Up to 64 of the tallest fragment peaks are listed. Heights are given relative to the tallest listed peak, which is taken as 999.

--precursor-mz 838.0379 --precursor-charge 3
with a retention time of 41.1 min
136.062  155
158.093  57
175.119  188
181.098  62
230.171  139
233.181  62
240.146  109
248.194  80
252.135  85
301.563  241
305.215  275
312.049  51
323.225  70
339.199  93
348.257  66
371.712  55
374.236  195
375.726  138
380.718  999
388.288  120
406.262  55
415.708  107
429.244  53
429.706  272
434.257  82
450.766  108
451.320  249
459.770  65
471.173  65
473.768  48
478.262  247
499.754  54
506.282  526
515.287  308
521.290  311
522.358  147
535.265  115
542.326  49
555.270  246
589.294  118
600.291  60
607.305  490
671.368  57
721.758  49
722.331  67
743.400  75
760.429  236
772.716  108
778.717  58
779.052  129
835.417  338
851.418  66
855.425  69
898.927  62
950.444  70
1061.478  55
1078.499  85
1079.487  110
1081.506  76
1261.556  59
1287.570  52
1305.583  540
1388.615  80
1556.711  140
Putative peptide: [TMTpro]-TDRT[Phospho]PAT[Phospho]PEEDLDETTTR
Chance of being right: 90%
Modified residues: a TMTpro tag on the N-terminus, phosphorylation on T4 and phosphorylation on T7
Elemental formula: C90[13C]7H161N25[15N]2O46P2
Calculated monoisotopic mass: 2511.0740 Da
Error: +7.1 ppm
Explained intensity: 54%
Bond coverage: 12 of 17
Measured neutral mass: 2511.092 Da
Residues the ladder does not order: P5-T7, P8-E9
Fragment annotation:
158.09: y1-NH3
175.12: y1
305.22: cleaved tag
339.20: b3^2+
380.72: b4-H3PO4^2+
406.26: b1
429.24: b5-H3PO4^2+
429.71: b4^2+
471.17: int PEED
478.26: y4
521.29: b2
555.27: b7-H3PO4^2+
589.29: y5-H2O
607.31: y5
722.33: y6
760.43: b4-H3PO4
835.42: y7
950.44: y8
1061.48: y9-H2O
1079.49: y9
1287.57: y11-H2O
1305.58: y11
1388.62: y12-H3PO4
1556.71: y14-H3PO4

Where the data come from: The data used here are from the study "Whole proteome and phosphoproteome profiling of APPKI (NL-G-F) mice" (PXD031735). Source species: Mus musculus. Sample conditions: material: brain. The protease used was trypsin. The measurements used Q Exactive HF as the mass spectrometer and HCD for fragmentation.